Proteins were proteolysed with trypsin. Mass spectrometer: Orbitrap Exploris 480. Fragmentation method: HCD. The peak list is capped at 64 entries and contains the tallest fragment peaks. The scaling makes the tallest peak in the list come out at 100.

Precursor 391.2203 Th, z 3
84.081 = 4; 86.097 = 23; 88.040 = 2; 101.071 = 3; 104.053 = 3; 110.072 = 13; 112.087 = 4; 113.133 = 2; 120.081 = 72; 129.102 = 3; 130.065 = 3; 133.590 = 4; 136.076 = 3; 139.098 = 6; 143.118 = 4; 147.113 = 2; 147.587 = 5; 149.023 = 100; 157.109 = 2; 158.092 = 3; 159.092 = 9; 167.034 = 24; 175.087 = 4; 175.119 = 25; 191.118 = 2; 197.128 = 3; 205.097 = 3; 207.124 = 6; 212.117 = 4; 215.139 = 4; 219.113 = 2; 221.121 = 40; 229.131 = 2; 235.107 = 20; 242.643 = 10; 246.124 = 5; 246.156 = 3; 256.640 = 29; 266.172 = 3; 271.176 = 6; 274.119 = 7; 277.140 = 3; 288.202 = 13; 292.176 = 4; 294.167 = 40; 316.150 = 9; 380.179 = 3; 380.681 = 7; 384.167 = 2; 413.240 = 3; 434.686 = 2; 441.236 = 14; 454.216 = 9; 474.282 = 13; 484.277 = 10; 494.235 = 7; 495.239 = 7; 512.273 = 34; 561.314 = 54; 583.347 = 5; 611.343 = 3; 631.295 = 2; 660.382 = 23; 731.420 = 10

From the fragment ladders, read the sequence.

The neutral mass is 1170.639 Da for the 3+ precursor at m/z 391.2203.

From a start of water plus a proton (19.018), the y ions read from the C-terminal end:
y1 175.119: +156.101 = R
y2 288.202: +113.083 = L/I
y3 474.282: +186.080 = W
y4 561.314: +87.032 = S
y5 660.382: +99.068 = V
y6 731.420: +71.038 = A
Final y -> MH+: 440.23 = a gap (residues unknown)

The b ladder begins at 1.007 (a proton) and is read from the N-terminus:
b2 294.167: +293.160 = perhaps H + R (order unknown)
b3 441.236: +147.069 = F
b4 512.273: +71.037 = A
b5 611.343: +99.070 = V

The steps fix <gap 293.160>FAVSWLR, where a mass stands for residues that they leave open. L = Leu or Ile.

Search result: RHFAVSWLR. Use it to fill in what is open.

- RH: calculated 293.160, observed 293.160
Its calculated mass is 1170.641 Da, and the precursor gives 1170.639.

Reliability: 0.99
Ion assignments: 175.12 y1 | 288.20 y2 | 474.28 y3 | 561.31 y4 | 660.38 y5 | 731.42 y6 | 294.17 b2 | 147.59 b2^2+ | 441.24 b3 | 221.12 b3^2+ | 512.27 b4 | 256.64 b4^2+ | 611.34 b5 | 157.11 y1-18 | 158.09 y1-17 | 271.18 y2-17 | 229.13 y3-17^2+ | 277.14 b2-17 | 212.12 b3-18^2+ | 266.17 a2 | 413.24 a3 | 484.28 a4 | 583.35 a5 | 191.12 FA-28 internal | 219.11 FA internal | 246.12 SW-28 internal | 274.12 SW internal | 86.10 imm. L/I | 110.07 imm. H | 112.09 imm. R-17 | 120.08 imm. F | 159.09 imm. W